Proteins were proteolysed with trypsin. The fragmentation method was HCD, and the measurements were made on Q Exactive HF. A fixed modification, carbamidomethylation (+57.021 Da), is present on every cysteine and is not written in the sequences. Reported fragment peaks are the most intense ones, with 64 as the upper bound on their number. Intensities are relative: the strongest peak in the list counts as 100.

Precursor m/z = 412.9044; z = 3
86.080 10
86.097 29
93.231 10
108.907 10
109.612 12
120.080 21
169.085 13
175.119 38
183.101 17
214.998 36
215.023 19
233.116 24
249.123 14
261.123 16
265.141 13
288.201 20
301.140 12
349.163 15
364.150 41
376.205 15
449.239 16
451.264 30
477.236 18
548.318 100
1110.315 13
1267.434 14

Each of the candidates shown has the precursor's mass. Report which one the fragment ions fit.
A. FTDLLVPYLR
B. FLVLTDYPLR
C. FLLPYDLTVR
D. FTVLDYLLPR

A, that is, FTDLLVPYLR. Matching b and y ions: 7 for A, 3 for B, 1 for C and 2 for D.

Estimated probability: 99%
Identified fragments:
175.119  y1
288.201  y2
451.264  y3
548.318  y4
249.123  b2
364.150  b3
477.236  b4
449.239  a4
261.123  internal PY
86.097  imm(L/I)
120.080  imm(F)